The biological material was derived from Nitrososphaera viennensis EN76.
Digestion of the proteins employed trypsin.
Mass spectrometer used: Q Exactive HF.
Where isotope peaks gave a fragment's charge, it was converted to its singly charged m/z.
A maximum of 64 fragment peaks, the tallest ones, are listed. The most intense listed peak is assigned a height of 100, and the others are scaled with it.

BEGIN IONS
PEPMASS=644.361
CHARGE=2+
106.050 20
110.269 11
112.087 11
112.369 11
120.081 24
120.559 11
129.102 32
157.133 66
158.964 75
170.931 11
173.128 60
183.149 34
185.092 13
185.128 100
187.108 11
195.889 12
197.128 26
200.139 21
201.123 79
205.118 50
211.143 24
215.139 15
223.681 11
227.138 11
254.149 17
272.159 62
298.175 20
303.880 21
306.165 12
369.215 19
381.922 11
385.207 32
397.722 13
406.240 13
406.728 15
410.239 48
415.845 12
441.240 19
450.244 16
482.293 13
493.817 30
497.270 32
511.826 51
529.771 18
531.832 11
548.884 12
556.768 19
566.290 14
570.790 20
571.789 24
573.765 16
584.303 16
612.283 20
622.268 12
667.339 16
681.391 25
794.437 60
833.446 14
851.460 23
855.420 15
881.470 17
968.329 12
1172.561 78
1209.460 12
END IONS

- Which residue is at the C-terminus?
  Serine (S)

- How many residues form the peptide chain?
  A total of 13 residues.

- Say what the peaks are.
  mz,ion
106.05,y1 +S
205.12,y2 +V
306.17,y3 +T
185.13,b2 +AL
272.16,b3 +S
369.22,b4 +P
482.29,b5 +I
681.39,b7 +AQ
187.11,y2-H2O
254.15,b3-H2O
851.46,b9-H2O
157.13,a2
298.18,int LSP
410.24,int PIAQ
497.27,int PIAQS

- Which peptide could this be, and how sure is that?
  ALSPIAQSTITVS
How sure: very strong, 99%

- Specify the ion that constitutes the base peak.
  Peak at m/z 185.128, assigned b2: the first 2 residues (AL), charge 1+.

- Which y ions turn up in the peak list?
  y1, y2 and y3.